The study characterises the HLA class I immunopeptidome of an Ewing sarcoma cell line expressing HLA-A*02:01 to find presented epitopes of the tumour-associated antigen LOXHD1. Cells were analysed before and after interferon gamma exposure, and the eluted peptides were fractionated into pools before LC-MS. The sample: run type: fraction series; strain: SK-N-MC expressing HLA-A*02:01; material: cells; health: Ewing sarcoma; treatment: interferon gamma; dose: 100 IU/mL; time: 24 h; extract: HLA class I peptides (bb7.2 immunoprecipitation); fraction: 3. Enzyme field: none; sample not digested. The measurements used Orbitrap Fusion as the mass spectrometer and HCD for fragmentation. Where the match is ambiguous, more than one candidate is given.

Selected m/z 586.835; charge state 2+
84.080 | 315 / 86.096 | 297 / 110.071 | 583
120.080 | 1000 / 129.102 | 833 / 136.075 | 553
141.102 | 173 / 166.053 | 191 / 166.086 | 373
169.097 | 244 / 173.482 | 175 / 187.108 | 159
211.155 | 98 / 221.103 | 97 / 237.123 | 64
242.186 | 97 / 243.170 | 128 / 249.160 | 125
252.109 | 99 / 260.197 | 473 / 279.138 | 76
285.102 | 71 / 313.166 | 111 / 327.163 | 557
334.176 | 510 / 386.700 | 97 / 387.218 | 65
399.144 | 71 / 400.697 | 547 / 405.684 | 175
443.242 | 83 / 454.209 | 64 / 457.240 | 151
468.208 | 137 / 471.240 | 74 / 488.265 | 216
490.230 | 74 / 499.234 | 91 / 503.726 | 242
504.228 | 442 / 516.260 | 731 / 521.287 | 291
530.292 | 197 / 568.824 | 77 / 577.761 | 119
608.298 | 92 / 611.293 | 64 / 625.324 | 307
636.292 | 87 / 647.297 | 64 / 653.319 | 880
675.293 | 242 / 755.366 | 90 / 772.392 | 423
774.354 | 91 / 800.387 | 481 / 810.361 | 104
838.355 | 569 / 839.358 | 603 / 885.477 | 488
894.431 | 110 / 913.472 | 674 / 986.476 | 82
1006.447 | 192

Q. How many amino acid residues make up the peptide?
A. Residues: 9.

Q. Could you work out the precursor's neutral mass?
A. With 1.00728 as the proton mass, (m/z − 1.00728) × 2 = 1171.655 Da.

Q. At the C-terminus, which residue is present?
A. Leucine or isoleucine, written L/I.

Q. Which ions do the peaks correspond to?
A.
- y(2), 260.197
- b(3), 387.218
- b(4), 516.260
- b(5), 653.319
- b(5)(2+), 327.163
- b(6), 800.387
- b(6)(2+), 400.697
- b(7), 913.472
- b(7)(2+), 457.240
- b(8)(2+), 521.287
- y(2)-H2O, 242.186
- y(2)-NH3, 243.170
- b(4)-NH3, 499.234
- b(5)-NH3, 636.292
- a(4), 488.265
- a(5), 625.324
- a(6), 772.392
- a(7), 885.477
- imm(K-NH3), 84.080
- imm(L/I), 86.096
- imm(H), 110.071
- imm(F), 120.080

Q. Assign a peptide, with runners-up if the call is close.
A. RVMEHFIKL
Confidence: very strong
Probably co-isolated: YLM[Oxidation]HNYPAF [z=2] - y(1) 166.086, y(2) 237.123, y(3) 334.176, b(5) 675.293, b(6) 838.355, b(8) 1006.447